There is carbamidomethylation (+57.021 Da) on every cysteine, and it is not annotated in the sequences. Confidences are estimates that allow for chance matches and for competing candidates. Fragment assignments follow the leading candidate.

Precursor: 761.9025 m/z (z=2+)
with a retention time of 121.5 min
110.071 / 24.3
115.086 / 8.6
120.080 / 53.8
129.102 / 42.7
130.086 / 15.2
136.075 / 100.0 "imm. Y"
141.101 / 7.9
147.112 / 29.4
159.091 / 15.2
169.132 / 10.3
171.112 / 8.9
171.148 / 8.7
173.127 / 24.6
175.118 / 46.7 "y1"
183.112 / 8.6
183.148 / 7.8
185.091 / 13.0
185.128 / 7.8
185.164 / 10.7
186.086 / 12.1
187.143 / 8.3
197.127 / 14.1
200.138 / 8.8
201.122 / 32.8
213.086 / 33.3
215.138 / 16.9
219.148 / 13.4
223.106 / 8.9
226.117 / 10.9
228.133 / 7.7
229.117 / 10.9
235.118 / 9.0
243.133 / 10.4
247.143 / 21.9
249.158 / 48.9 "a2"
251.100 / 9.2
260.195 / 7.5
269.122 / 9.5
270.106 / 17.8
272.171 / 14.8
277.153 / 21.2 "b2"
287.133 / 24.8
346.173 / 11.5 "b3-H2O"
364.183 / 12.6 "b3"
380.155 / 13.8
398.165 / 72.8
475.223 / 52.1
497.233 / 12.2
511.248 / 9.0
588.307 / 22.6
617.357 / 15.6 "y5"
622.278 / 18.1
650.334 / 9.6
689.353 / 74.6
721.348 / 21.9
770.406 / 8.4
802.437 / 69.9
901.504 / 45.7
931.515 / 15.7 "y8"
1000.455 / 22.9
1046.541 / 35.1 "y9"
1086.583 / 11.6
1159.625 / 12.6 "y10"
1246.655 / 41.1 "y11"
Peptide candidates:
- YLSLDQSVIELSR: strong, 90%
- SLYLDLSDLDQIK: very weak, 5%
More than one peptide fits the precursor and some of the fragments.
Modifications: none | Chemical formula: C67H111N17O23 | Theoretical neutral mass: 1521.8039 Da | Precursor error: -8.8 ppm | Share of listed intensity explained: 25% | Backbone bonds with an ion: 6 of 12 | From protein: Conserved oligomeric Golgi complex subunit 4 (COG4, A0A671UC72) | Position in protein: 153-165 | Taxon: Sparus aurata | Precursor neutral mass: 1521.790 Da | Stretches of unproven order: Y1-L2, Q6-V8, I9-S12

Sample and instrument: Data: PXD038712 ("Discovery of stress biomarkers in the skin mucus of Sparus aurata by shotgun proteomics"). Organism(s): Sparus aurata. Sample conditions: material: skin mucus; treatment: hypoxia. The peptides come from proteins digested with trypsin. Measurements were performed with Q Exactive as the instrument.